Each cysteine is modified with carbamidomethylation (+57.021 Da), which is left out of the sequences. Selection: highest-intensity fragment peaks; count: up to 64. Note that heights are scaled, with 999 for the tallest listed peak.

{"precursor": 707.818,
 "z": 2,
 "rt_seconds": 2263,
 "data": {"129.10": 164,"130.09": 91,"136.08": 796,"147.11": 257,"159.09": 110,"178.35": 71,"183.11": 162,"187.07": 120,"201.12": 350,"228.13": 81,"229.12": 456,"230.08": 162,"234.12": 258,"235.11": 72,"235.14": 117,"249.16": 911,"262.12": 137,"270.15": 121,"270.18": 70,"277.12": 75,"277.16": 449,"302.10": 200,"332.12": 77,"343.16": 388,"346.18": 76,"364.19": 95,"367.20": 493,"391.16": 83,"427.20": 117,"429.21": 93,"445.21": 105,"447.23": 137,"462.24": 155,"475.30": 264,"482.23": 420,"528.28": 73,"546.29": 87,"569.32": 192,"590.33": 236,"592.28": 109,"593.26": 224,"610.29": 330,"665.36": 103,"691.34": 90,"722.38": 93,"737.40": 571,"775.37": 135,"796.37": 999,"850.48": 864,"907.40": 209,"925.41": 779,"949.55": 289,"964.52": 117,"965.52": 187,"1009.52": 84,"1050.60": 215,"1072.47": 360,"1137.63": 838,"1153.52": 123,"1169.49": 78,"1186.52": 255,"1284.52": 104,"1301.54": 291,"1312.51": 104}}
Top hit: LDNFEWQDGYK
Probability: 0.99
Calculated mass: 1413.6201 Da | Intensity explained: 50% | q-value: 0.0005 | Termini: one end was not made by the enzyme | Residues the ladder does not order: G9-Y10
Peak annotations:
ion	m/z
y(1)-H2O	129.10
y(1)-NH3	130.09
Y immonium	136.08
y(1)	147.11
W immonium	159.09
a(2)	201.12
b(2)	229.12
internal DN	230.08
internal NF-CO	234.12
internal NF	262.12
internal FE	277.12
b(3)	343.16
y(3)	367.20
internal NFE	391.16
y(4)	482.23
y(5)-H2O	592.28
y(5)-NH3	593.26
y(5)	610.29
y(6)	796.37
y(7)-H2O	907.40
y(7)	925.41
y(8)	1072.47
y(9)-NH3	1169.49
y(9)	1186.52
y(10)-NH3	1284.52
y(10)	1301.54

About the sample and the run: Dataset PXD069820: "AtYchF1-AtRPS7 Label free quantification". Source species: Arabidopsis thaliana. Experimental condition: material: whole seedlings; time: 11 days old. The proteins were cleaved with trypsin. Spectra were acquired by HCD fragmentation; the instrument was Orbitrap Fusion Lumos.